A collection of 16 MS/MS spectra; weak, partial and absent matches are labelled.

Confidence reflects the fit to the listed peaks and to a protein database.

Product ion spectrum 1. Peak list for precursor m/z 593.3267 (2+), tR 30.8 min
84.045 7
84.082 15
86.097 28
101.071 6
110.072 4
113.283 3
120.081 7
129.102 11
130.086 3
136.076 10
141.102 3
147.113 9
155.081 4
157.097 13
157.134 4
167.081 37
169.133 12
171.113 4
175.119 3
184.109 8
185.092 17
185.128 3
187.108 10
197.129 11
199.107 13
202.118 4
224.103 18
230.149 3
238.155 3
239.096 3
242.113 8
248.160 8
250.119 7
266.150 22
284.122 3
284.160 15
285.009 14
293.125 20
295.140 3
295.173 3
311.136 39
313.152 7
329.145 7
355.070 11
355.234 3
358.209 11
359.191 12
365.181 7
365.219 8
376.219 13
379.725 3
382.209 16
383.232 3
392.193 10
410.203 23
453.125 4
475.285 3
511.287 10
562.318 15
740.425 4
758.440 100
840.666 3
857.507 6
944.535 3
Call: SGPSVPVSVQTK
Assignment confidence: 99%
Close rivals: n/a
Elemental formula: C51H88N14O18
What each peak is: y7+ = 758.44, b4-H2O+ = 311.14, internal-PS-H2O = 167.08, b5-H2O+ = 410.20, internal-PSV-H2O = 266.15, b3-H2O+ = 224.10, internal-PS = 185.09, y5+ = 562.32, imm. K-NH3 = 84.08, internal-PSV = 284.16, internal-PS-CO = 157.10, y3+ = 376.22, internal-VP-CO = 169.13, y3-NH3+ = 359.19, y3-H2O+ = 358.21, internal-VP = 197.13, y1-H2O+ = 129.10, internal-PVSVQ = 511.29, internal-SV = 187.11, y1+ = 147.11, y2+ = 248.16, b3+ = 242.11, b4+ = 329.15, imm. Q-NH3 = 84.05, imm. Q = 101.07, y8+ = 857.51, y7-H2O+ = 740.43, internal-GP = 155.08, y2-H2O+ = 230.15, y1-NH3+ = 130.09, internal-SVPV = 383.23, y4+ = 475.29, y7++ = 379.73, y9+ = 944.54

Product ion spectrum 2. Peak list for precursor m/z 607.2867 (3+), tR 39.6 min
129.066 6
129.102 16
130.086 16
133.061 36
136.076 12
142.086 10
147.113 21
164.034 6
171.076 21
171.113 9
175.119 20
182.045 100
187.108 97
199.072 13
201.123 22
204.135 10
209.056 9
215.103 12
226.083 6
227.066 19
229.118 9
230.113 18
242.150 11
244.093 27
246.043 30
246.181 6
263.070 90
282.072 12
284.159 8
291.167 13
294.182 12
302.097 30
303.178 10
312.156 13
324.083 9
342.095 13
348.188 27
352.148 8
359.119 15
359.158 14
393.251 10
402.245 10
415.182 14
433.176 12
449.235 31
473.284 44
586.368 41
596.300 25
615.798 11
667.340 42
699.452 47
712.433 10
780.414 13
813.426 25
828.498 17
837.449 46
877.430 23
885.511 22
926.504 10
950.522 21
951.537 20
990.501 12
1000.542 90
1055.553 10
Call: DQDLTQEIAM[Oxidation]EHFVK
Assignment confidence: 90%
Close rivals: n/a
Elemental formula: C78H122N20O28S
What each peak is: b2+ = 244.09, y7-CH4SO+ = 813.43, y7+ = 877.43, y1+ = 147.11, b2-NH3+ = 227.07, y1-NH3+ = 130.09, y1-H2O+ = 129.10, b3+ = 359.12, b3-NH3+ = 342.10, y8+ = 990.50, y10-NH3++ = 615.80, y3+ = 393.25, y8-CH4SO+ = 926.50, y9-CH4SO+ = 1055.55, b2-H2O+ = 226.08, y2+ = 246.18

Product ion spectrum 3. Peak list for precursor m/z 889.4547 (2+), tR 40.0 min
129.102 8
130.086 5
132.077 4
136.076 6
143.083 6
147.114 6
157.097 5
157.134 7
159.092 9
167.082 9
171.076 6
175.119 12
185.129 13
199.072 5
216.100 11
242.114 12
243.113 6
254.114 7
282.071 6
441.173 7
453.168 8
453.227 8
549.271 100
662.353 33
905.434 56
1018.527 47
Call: LASTNSSVLGADLPSSMK
Assignment confidence: 90%
Close rivals: n/a
Elemental formula: C74H128N20O28S
What each peak is: y5+ = 549.27, y9+ = 905.43, y10+ = 1018.53, y6+ = 662.35, b2+ = 185.13, internal-TN = 216.10, y9++ = 453.23, y1-H2O+ = 129.10, a2+ = 157.13, y1+ = 147.11, y1-NH3+ = 130.09

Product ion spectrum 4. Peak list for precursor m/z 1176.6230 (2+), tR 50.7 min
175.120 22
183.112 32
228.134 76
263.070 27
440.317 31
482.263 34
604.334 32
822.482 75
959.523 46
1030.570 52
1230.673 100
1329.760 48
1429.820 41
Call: INFDM[Oxidation]SSLVVSLAHGAVIYATK
Assignment confidence: 90%
Close rivals: n/a
Elemental formula: C106H170N26O32S
What each peak is: y12+ = 1230.67, b2+ = 228.13, y8+ = 822.48, y10+ = 1030.57, y13+ = 1329.76, y9+ = 959.52, y4+ = 482.26, internal-DM[Oxidation] = 263.07

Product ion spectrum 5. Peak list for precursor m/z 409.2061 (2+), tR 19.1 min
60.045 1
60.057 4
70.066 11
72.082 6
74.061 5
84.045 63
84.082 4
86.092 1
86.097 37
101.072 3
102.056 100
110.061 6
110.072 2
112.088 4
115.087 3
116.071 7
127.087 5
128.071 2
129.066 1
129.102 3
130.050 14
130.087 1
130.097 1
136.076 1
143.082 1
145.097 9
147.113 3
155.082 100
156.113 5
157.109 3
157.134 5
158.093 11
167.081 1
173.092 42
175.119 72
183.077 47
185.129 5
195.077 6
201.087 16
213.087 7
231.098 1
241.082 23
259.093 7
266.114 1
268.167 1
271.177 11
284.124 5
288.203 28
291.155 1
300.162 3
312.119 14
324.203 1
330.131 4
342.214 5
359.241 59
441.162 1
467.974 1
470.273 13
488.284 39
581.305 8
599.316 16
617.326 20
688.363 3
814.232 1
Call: EAEEALR
Assignment confidence: 99%
Close rivals: n/a
Elemental formula: C33H56N10O14
What each peak is: a1+ = 102.06, y1+ = 175.12, imm. E-H2O = 84.05, y3+ = 359.24, b2-H2O+ = 183.08, a2+ = 173.09, y4+ = 488.28, imm. L/I = 86.10, y2+ = 288.20, internal-EE-H2O = 241.08, y5+ = 617.33, b2+ = 201.09, y5-H2O+ = 599.32, b3-H2O+ = 312.12, y4-H2O+ = 470.27, y1-NH3+ = 158.09, y2-NH3+ = 271.18, internal-EE = 259.09, internal-AL-CO = 157.13, y3-NH3+ = 342.21, internal-AL = 185.13, b3+ = 330.13, imm. R-NH3 = 112.09, y6+ = 688.36, y1-H2O+ = 157.11, y5-H2O++ = 300.16, internal-EE-CO = 231.10, b4-H2O+ = 441.16

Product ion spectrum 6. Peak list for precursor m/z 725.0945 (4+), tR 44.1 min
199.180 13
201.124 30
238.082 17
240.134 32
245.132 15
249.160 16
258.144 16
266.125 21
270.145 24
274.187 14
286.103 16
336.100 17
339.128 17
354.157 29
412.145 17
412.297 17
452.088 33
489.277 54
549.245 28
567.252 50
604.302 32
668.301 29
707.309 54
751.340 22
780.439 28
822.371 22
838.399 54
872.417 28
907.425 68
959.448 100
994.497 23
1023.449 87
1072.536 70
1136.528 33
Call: GHADSVTGLSLSSEGSYLLSNAM[Oxidation]DNTVR
Assignment confidence: 90%
Close rivals: n/a
Elemental formula: C119H193N35O47S
What each peak is: y9-CH4SO+ = 959.45, y9+ = 1023.45, y10-CH4SO+ = 1072.54, b10-H2O+ = 907.43, b8-H2O+ = 707.31, b9+ = 838.40, y4+ = 489.28, b6+ = 567.25, y10+ = 1136.53, y5+ = 604.30, internal-VTG-H2O = 240.13, internal-VT = 201.12, b8-H2O++ = 354.16, b7+ = 668.30, b6-H2O+ = 549.25, b18-H2O++ = 872.42, y7+ = 822.37, y6+ = 751.34, b3+ = 266.13, internal-VTG = 258.14, y2+ = 274.19

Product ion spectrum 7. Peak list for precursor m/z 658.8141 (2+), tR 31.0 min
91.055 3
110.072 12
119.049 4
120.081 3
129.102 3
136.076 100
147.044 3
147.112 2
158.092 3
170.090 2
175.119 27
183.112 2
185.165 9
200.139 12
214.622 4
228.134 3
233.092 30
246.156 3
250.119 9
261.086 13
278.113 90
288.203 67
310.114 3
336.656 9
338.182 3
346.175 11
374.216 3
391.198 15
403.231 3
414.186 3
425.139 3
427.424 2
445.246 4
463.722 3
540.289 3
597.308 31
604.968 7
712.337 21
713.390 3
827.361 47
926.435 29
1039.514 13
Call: YNLVDDGHDLR
Assignment confidence: 99%
Close rivals: n/a
Elemental formula: C56H85N17O20
What each peak is: imm. Y = 136.08, b2+ = 278.11, y2+ = 288.20, y7+ = 827.36, y5+ = 597.31, y8+ = 926.44, y1+ = 175.12, y6+ = 712.34, b3+ = 391.20, y9+ = 1039.51, b2-NH3+ = 261.09, internal-NL-CO = 200.14, imm. H = 110.07, a2+ = 250.12, internal-DDGH = 425.14, y3+ = 403.23, internal-NL = 228.13, y1-NH3+ = 158.09, y7++ = 414.19, y4+ = 540.29, internal-DGH = 310.11, y8++ = 463.72

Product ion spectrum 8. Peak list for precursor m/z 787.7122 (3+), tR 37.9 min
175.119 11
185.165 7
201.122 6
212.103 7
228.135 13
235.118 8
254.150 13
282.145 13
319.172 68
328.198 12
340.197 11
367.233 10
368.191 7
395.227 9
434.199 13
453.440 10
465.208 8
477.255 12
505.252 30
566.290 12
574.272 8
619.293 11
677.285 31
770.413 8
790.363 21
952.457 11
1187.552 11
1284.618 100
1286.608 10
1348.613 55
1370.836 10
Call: [Gln->pyro-Glu]-QAVINGPNVHPGASM[Oxidation]VINEDGSR
Assignment confidence: 90%
Close rivals: n/a
Elemental formula: C98H157N31O35S
What each peak is: y13-CH4SO+ = 1284.62, y3+ = 319.17, y13+ = 1348.61, y6+ = 677.29, y7+ = 790.36, internal-IN = 228.14, a3+ = 254.15, y4+ = 434.20, b3+ = 282.15, b6+ = 566.29, y1+ = 175.12, a4+ = 367.23, b4+ = 395.23, internal-HP = 235.12, internal-GPNV = 368.19, internal-PN = 212.10

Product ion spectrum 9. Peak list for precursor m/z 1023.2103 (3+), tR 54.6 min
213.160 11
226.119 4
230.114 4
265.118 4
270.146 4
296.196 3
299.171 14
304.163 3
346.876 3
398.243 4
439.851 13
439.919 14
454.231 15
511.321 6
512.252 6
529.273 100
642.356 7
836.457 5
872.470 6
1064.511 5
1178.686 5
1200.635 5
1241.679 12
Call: IVLGQPPSATPTAILTQDSLQM[Oxidation]FLPQER
Assignment confidence: 60%
Close rivals: n/a
What each peak is: y4+ = 529.27, internal-PPSAT = 454.23, internal-LGQ = 299.17, b2+ = 213.16, y5+ = 642.36, b5+ = 511.32, y4-NH3+ = 512.25, y8+ = 1064.51, y10-CH4SO+ = 1200.64, internal-TQ = 230.11, internal-QP = 226.12, internal-ATP = 270.15, internal-VLGQ = 398.24, y2+ = 304.16

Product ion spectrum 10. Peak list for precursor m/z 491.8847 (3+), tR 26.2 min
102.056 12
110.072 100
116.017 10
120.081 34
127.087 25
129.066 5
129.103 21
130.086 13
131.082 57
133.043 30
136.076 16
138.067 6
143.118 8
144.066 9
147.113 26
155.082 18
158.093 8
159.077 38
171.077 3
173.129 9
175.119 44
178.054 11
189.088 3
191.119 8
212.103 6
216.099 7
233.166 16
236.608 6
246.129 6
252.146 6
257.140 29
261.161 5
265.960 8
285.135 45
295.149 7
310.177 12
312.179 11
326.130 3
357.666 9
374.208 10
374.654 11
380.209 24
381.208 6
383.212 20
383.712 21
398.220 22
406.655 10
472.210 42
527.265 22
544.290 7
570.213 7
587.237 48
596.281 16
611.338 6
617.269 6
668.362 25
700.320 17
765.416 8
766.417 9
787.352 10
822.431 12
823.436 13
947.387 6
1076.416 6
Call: HFIEC[Carbamidomethyl]SLDC[Carbamidomethyl]HR
Assignment confidence: 99%
Close rivals: n/a
Elemental formula: C61H92N20O19S2
What each peak is: imm. H = 110.07, y4+ = 587.24, b2+ = 285.14, y1+ = 175.12, y3+ = 472.21, imm. F = 120.08, imm. C(cam) = 133.04, a2+ = 257.14, b3-H2O+ = 380.21, b4+ = 527.27, b3+ = 398.22, y5+ = 700.32, internal-FI-CO = 233.17, imm. E = 102.06, y2+ = 312.18, y6+ = 787.35, y1-NH3+ = 158.09, y4-NH3+ = 570.21, y2-NH3+ = 295.15, y8+ = 1076.42, y3++ = 236.61, y7+ = 947.39, internal-FI = 261.16

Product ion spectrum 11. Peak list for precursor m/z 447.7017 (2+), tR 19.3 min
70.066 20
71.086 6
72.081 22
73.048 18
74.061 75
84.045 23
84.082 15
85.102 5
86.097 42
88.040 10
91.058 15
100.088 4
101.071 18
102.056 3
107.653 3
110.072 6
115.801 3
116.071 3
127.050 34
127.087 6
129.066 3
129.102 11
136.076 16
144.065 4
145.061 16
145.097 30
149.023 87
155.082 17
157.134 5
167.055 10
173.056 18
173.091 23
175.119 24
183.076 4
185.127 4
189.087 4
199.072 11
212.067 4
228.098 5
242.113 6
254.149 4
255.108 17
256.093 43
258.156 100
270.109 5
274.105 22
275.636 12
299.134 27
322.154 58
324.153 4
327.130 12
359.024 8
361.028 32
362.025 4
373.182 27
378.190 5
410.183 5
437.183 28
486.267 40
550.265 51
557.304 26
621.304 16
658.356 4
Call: GDTALDM[Oxidation]R
Assignment confidence: 99%
Close rivals: n/a
Elemental formula: C34H59N11O15S
What each peak is: y2-CH4SO+ = 258.16, imm. T = 74.06, y2+ = 322.15, y4+ = 550.27, b3-H2O+ = 256.09, imm. L/I = 86.10, y4-CH4SO+ = 486.27, y3+ = 437.18, y3-CH4SO+ = 373.18, y5-CH4SO+ = 557.30, y1+ = 175.12, b3+ = 274.11, b2+ = 173.06, y5+ = 621.30, a2+ = 145.06, b4-H2O+ = 327.13, y4++ = 275.64, imm. D = 88.04, y7-H2O++ = 410.18, y6-CH4SO+ = 658.36

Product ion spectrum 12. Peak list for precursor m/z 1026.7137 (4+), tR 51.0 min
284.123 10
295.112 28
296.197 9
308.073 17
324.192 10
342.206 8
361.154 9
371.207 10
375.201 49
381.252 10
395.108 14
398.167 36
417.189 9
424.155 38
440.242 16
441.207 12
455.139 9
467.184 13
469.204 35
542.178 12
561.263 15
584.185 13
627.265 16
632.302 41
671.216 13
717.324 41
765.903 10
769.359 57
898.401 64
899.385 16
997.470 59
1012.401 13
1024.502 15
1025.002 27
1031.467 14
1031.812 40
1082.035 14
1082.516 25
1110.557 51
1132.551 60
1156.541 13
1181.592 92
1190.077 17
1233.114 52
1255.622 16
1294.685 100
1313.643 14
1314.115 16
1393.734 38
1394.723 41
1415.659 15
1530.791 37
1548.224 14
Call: EVISC[Carbamidomethyl]M[Oxidation]FEPEGNAC[Carbamidomethyl]SLTDSTAEEHVLALVEHAADEAR
Assignment confidence: 90%
Close rivals: n/a
Elemental formula: C170H267N47O65S3
What each peak is: y12+ = 1294.69, y11+ = 1181.59, y8+ = 898.40, y21++ = 1132.55, y9+ = 997.47, y7+ = 769.36, y10+ = 1110.56, y3+ = 375.20, y6+ = 632.30, y13+ = 1393.73, internal-M[Oxidation]FE = 424.16, y14+ = 1530.79, internal-PEGN = 398.17, internal-PEGNA = 469.20, internal-M[Oxidation]F = 295.11, y19++ iso1 = 1025.00, internal-C[Carbamidomethyl]M[Oxidation] = 308.07, y5+ = 561.26, y19++ = 1024.50, y29+++ = 1031.47, internal-SC[Carbamidomethyl]M[Oxidation] = 395.11, y20++ = 1082.04, internal-C[Carbamidomethyl]M[Oxidation]FE = 584.19, b8+ = 1012.40, internal-SC[Carbamidomethyl]M[Oxidation]F = 542.18, b3-H2O+ = 324.19, y14++ = 765.90, internal-PEG = 284.12, internal-C[Carbamidomethyl]M[Oxidation]F = 455.14, internal-ISC[Carbamidomethyl] = 361.15, b3+ = 342.21

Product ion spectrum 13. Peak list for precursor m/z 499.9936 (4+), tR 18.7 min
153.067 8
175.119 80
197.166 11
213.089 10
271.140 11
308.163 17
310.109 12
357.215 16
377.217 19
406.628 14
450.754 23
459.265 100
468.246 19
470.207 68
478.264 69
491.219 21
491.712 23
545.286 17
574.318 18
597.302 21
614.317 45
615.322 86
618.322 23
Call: KLDQEM[Oxidation]EQLNHHTTTR
Assignment confidence: 90%
Close rivals: n/a
Elemental formula: C81H133N27O30S
What each peak is: y5+ = 615.32, y1+ = 175.12, y4+ = 478.26, b5+ = 614.32, b4-NH3+ = 468.25, y3+ = 377.22, y9-H2O++ = 545.29, y5++ = 308.16, b3+ = 357.22

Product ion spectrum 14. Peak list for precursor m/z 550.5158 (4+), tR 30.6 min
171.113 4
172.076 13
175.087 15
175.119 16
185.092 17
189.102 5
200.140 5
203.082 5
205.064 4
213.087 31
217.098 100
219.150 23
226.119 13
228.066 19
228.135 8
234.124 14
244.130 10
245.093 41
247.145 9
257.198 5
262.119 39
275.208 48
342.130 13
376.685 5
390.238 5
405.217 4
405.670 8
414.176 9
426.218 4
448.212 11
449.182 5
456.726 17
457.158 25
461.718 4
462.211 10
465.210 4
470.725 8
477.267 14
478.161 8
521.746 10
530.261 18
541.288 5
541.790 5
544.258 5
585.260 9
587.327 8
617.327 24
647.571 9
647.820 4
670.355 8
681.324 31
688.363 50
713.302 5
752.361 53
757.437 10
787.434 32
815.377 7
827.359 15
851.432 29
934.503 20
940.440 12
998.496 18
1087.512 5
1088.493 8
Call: FNPDEDKQNLFVAGM[Oxidation]SDKK
Assignment confidence: 90%
Close rivals: n/a
Elemental formula: C95H147N25O33S
What each peak is: y7+ = 752.36, y7-CH4SO+ = 688.36, y2+ = 275.21, b2-NH3+ = 245.09, b2+ = 262.12, y8-CH4SO+ = 787.43, y6+ = 681.32, y8+ = 851.43, internal-PDED = 457.16, y6-CH4SO+ = 617.33, y9-CH4SO+ = 934.50, y9+ = 998.50, a2+ = 234.12, y4+ = 477.27, internal-PDE = 342.13, internal-VAG = 228.14, y3+ = 390.24, y7++ = 376.69, y2-H2O+ = 257.20, y8++ = 426.22

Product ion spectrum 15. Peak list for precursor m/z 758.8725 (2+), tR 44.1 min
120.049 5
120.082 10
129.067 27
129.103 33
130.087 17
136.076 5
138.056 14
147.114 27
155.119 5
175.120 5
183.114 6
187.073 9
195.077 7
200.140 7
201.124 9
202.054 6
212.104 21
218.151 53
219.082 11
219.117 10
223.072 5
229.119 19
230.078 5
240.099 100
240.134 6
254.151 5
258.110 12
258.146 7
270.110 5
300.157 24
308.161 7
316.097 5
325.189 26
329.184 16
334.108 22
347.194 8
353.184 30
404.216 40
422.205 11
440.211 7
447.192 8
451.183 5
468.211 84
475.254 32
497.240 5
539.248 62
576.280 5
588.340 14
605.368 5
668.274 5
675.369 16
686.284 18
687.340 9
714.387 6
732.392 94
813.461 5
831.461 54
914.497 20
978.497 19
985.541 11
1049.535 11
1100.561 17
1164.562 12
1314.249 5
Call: [Gln->pyro-Glu]-QQIDAM[Oxidation]VGSLAGEAK
Assignment confidence: 99%
Close rivals: n/a
Elemental formula: C63H105N17O24S
What each peak is: b2+ = 240.10, y8+ = 732.39, b4+ = 468.21, b5+ = 539.25, y9+ = 831.46, y2+ = 218.15, y4+ = 404.22, y1-H2O+ = 129.10, y5+ = 475.25, b3+ = 353.18, y1+ = 147.11, internal-AG = 129.07, a3+ = 325.19, internal-IDA = 300.16, internal-DAM[Oxidation] = 334.11, a2+ = 212.10, y10-CH4SO+ = 914.50, internal-ID = 229.12, y10+ = 978.50, b6+ = 686.28, y12-CH4SO+ = 1100.56, y1-NH3+ = 130.09, y7+ = 675.37, y3-H2O+ = 329.18, y6+ = 588.34, y12+ = 1164.56, internal-AGE = 258.11, y11+ = 1049.54, internal-AM[Oxidation] = 219.08, y11-CH4SO+ = 985.54, internal-DA = 187.07, y2-NH3+ = 201.12, internal-IDAM[Oxidation] = 447.19, y3+ = 347.19, y2-H2O+ = 200.14, internal-GSL = 258.15, internal-GSL-H2O = 240.13, y8-H2O+ = 714.39, b6-H2O+ = 668.27, b2-NH3+ = 223.07, b4-NH3+ = 451.18

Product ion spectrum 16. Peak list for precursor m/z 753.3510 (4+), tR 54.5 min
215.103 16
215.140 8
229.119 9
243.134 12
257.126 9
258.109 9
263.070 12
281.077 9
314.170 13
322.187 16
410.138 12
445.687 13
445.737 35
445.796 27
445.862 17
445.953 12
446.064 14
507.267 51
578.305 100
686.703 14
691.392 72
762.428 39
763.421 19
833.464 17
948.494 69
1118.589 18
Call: VDVVHM[Oxidation]DENSLEFDM[Oxidation]VGIDAAIANAFR
Assignment confidence: 90%
Close rivals: n/a
Elemental formula: C129H200N34O45S2
What each peak is: y5+ = 578.31, y6+ = 691.39, y9+ = 948.49, y4+ = 507.27, y7+ = 762.43, y11+ = 1118.59, y8+ = 833.46, b2+ = 215.10, y2+ = 322.19, b3+ = 314.17, internal-FDM[Oxidation] = 410.14, internal-M[Oxidation]D = 263.07, internal-LE = 243.13, internal-ID = 229.12, internal-ANA = 257.13, internal-DAA = 258.11, internal-LE-CO = 215.14

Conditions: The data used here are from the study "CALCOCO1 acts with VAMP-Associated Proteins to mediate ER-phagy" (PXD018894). In terms of species, the sample is from Homo sapiens. Experimental condition: strain: Flp-In T-REx HEK293; material: cell lysate; genotype: stable expression of EGFP-CALCOCO1; treatment: bait: EGFP-CALCOCO1; extract: GFP immunoprecipitate. The enzyme used for digestion was trypsin. Acquisition details: instrument Q Exactive, fragmentation HCD.